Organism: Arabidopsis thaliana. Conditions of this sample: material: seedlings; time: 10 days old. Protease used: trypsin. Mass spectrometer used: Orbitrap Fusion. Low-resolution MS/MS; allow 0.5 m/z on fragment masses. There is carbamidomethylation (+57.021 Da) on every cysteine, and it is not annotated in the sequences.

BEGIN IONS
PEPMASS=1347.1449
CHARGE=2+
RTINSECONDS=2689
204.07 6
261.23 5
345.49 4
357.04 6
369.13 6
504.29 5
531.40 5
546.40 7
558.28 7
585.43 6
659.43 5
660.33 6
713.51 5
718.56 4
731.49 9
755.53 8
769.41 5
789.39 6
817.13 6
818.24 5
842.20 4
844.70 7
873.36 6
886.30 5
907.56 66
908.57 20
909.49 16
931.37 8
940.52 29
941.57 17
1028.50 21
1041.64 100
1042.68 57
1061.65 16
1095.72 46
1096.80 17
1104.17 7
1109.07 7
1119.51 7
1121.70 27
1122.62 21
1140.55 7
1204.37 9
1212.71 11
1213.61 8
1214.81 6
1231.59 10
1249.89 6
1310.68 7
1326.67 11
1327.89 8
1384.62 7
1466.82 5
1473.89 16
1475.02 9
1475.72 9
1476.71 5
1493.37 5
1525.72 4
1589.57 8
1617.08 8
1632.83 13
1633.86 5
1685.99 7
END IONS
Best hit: TSVSEPSTGSGAPSSTSNTNLANTLANK
Match confidence: 0.90
Close rivals: none close
Modifications: none
Calculated monoisotopic mass: 2692.2788 Da
Mass error: -1.3 ppm
Bond coverage: 7 of 27
Order not shown by the fragments: T1-E5, P6-T8, G9-A12, P13-N20, A22-N23, T24-A26, N27-K28
Fragment matches: y2 261.23 | y5 546.40 | y7 731.49 | y8 844.70 | y16 1632.83 | y16²⁺ 817.13 | y23²⁺ 1095.72 | b5 504.29 | b8 789.39 | b12 1061.65 | y7-H2O 713.51 | y9-H2O 940.52 | y10-H2O 1041.64 | y17-H2O 1685.99 | b13-H2O 1140.55 | y9-H2O 13C 941.57 | y10-H2O 13C 1042.68 | y16 13C 1633.86